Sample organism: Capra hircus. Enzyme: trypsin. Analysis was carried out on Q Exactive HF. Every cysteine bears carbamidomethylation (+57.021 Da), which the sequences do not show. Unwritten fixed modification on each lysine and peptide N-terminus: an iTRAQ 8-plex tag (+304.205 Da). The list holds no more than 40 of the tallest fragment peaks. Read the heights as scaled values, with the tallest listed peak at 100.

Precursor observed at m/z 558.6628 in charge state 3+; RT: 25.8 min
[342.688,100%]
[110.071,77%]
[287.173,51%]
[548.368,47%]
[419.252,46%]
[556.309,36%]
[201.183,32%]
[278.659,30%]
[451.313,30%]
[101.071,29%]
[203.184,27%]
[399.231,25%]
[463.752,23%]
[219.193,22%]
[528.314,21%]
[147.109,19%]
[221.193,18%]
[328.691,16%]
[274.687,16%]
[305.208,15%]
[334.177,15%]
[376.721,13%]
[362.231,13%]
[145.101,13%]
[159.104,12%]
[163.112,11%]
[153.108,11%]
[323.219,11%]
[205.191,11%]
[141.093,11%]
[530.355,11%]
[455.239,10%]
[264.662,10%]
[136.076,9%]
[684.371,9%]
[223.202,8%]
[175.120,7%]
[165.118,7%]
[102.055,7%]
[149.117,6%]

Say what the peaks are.
451.313 (y1 +K), 548.368 (y2 +P), 274.687 (y2^2), 419.252 (b1 +N), 556.309 (b2 +H), 278.659 (b2^2), 684.371 (b3 +Q), 342.688 (b3^2), 399.231 (b4^2 +L), 463.752 (b5^2 +E), 530.355 (y2-H2O), 334.177 (b3-NH3^2), 455.239 (b5-NH3^2), 528.314 (a2), 101.071 (Imm-Q), 102.055 (Imm-E), 110.071 (Imm-H)

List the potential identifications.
{"NHQLEVTPK": "very strong"}

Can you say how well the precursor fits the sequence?
With a calculated m/z of 558.6647, the error comes to -3.3 ppm.

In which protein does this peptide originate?
Serine/threonine-protein kinase TAO3 (A0A8C2RCJ5), residues 771 to 779 (shared; other genes: 6).